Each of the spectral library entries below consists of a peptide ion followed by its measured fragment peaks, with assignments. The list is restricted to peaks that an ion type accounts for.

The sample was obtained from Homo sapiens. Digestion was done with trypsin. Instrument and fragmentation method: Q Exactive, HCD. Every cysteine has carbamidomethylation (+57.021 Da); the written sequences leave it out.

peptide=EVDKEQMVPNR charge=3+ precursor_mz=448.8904
102.055 | 15% = a1
104.053 | 19% = immonium M
112.087 | 6% = immonium R-NH3
158.093 | 10% = y1-NH3
175.119 | 55% = y1
201.123 | 12% = a2
272.137 | 6% = y2-NH3
289.161 | 9% = y2
301.149 | 5% = b5²⁺
368.201 | 6% = y3-H2O
369.185 | 11% = y3-NH3
386.215 | 100% = y3
485.281 | 13% = y4
616.330 | 7% = y5
711.330 | 17% = b6-H2O
744.376 | 5% = y6
842.363 | 6% = b7-H2O
Posterior probability: 99%